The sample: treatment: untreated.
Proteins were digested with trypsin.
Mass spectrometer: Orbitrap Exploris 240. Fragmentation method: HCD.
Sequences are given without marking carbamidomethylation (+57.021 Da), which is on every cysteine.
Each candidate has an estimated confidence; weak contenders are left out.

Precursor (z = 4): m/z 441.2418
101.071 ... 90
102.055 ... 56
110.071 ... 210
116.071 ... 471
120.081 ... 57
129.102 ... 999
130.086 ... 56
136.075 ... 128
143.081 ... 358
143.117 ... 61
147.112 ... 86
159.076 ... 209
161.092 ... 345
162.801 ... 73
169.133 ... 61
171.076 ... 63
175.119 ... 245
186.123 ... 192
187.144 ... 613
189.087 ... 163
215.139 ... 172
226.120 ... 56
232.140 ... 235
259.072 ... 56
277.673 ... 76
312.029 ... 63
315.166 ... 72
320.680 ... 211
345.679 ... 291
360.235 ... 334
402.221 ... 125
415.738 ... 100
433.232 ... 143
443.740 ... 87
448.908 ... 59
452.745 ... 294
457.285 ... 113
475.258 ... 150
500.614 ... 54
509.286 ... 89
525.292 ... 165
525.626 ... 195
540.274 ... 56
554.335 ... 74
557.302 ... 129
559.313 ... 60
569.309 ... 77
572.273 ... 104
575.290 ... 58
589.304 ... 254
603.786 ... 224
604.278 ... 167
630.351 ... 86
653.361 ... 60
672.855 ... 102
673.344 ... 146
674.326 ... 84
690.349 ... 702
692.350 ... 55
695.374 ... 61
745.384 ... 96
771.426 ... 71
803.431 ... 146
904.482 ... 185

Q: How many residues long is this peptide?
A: The peptide is 16 residues long.

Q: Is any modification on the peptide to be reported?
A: Modifications to report: none.

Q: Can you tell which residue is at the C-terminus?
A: It is arginine (R).

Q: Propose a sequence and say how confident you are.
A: STGKENKITITNDKGR [very high, 99%]

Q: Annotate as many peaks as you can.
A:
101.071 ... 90 n/a
102.055 ... 56 Imm-E
110.071 ... 210 n/a
116.071 ... 471 n/a
120.081 ... 57 n/a
129.102 ... 999 n/a
130.086 ... 56 n/a
136.075 ... 128 n/a
143.081 ... 358 n/a
143.117 ... 61 n/a
147.112 ... 86 n/a
159.076 ... 209 n/a
161.092 ... 345 a2
162.801 ... 73 n/a
169.133 ... 61 n/a
171.076 ... 63 b2-H2O
175.119 ... 245 y1
186.123 ... 192 n/a
187.144 ... 613 n/a
189.087 ... 163 b2
215.139 ... 172 n/a
226.120 ... 56 n/a
232.140 ... 235 y2
259.072 ... 56 n/a
277.673 ... 76 n/a
312.029 ... 63 n/a
315.166 ... 72 GKE internal
320.680 ... 211 n/a
345.679 ... 291 y6²⁺
360.235 ... 334 y3
402.221 ... 125 y7²⁺
415.738 ... 100 n/a
433.232 ... 143 n/a
443.740 ... 87 y8-H2O²⁺
448.908 ... 59 n/a
452.745 ... 294 y8²⁺
457.285 ... 113 n/a
475.258 ... 150 y4
500.614 ... 54 n/a
509.286 ... 89 y9²⁺
525.292 ... 165 y14³⁺
525.626 ... 195 y14³⁺ isotope
540.274 ... 56 n/a
554.335 ... 74 n/a
557.302 ... 129 n/a
559.313 ... 60 n/a
569.309 ... 77 n/a
572.273 ... 104 y5-NH3
575.290 ... 58 n/a
589.304 ... 254 y5
603.786 ... 224 n/a
604.278 ... 167 n/a
630.351 ... 86 y11²⁺
653.361 ... 60 n/a
672.855 ... 102 n/a
673.344 ... 146 n/a
674.326 ... 84 n/a
690.349 ... 702 y6
692.350 ... 55 n/a
695.374 ... 61 n/a
745.384 ... 96 b7
771.426 ... 71 n/a
803.431 ... 146 y7
904.482 ... 185 y8

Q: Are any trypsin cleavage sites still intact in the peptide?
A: Yes; the enzyme missed 3, after K4, K7 and K14.

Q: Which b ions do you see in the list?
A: b2 and b7.

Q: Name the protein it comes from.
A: Heat shock-related 70 kDa protein 2 (HSPA2, P54652), residues 497 to 512; number of other genes with the same peptide: 1.